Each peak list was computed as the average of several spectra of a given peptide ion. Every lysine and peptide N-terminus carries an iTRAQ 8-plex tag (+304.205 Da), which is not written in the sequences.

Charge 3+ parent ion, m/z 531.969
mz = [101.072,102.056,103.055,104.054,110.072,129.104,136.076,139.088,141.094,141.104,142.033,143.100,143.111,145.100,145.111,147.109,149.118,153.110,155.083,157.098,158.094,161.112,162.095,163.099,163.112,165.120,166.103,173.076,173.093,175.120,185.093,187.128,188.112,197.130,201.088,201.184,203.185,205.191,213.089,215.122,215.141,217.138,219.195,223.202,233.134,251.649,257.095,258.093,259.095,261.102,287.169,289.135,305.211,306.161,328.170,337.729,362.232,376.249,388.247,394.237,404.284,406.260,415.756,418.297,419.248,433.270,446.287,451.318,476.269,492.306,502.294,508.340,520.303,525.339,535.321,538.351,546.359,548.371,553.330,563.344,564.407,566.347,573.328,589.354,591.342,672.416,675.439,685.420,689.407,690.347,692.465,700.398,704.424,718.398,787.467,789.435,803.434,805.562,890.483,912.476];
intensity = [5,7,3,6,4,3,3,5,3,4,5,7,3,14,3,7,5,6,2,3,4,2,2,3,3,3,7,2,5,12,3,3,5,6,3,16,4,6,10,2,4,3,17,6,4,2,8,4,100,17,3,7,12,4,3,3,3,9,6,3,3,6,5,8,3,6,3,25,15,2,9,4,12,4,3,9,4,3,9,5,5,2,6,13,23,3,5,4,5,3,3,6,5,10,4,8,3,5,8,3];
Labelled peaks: 175.120: y1 +R; 306.161: y2 +M; 419.248: y3 +L; 476.269: y4 +G; 589.354: y5 +I; 718.398: y6 +E; 789.435: y7 +A; 890.483: y8 +T; 502.294: y9²⁺ +L; 376.249: b1 +A; 433.270: b2 +G; 520.303: b3 +S; 591.342: b4 +A; 704.424: b5 +L; 158.094: y1-NH3; 289.135: y2-NH3; 700.398: y6-H2O; 573.328: b4-H2O; 787.467: b6-H2O; 492.306: a3; 563.344: a4; 102.056: imm E; 104.054: imm M; 305.211: whole tag
Leading candidate: AGSALTAEIGLMR, 99%
PTMs: only the fixed ones
Formula: C61[13C]7H120N19[15N]O21S
Intensity explained: 29%

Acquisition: The specimen is from Escherichia coli. These are HCD spectra.